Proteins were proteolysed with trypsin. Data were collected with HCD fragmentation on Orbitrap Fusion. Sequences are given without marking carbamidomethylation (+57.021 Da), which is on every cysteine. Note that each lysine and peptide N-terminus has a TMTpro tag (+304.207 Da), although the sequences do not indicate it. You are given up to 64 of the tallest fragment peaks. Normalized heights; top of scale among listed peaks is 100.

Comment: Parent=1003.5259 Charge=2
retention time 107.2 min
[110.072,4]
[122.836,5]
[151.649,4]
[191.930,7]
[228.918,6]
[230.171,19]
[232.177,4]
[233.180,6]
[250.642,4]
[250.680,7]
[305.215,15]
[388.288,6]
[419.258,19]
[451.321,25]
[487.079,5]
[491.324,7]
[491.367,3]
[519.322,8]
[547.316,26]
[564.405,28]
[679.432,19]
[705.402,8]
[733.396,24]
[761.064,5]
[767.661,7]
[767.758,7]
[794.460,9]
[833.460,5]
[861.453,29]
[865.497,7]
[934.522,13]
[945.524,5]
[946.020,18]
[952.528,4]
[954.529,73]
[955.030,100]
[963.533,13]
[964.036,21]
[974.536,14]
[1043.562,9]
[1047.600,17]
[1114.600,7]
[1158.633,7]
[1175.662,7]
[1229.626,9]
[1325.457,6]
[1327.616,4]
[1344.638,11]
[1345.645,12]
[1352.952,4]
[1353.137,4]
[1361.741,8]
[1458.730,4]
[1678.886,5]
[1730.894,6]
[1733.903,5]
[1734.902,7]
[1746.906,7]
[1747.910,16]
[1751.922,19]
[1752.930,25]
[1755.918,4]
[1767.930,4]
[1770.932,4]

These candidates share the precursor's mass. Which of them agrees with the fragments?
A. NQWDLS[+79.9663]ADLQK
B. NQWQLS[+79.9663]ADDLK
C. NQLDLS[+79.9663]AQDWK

Choice B (NQWQLS[+79.9663]ADDLK).

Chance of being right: 90%
Fragment ions:
- 305.215: tag ion
- 419.258: b1
- 451.321: y1
- 519.322: a2
- 547.316: b2
- 564.405: y2
- 679.432: y3
- 705.402: a3
- 733.396: b3
- 794.460: y4
- 833.460: a4
- 861.453: b4
- 865.497: y5
- 934.522: y6-H3PO4
- 954.529: parent-H3PO4^2+
- 955.030: parent-H3PO4^2+ M+1
- 974.536: b5
- 1043.562: b6-H3PO4
- 1047.600: y7-H3PO4
- 1114.600: b7-H3PO4
- 1175.662: y8-H3PO4
- 1229.626: b8-H3PO4
- 1361.741: y9-H3PO4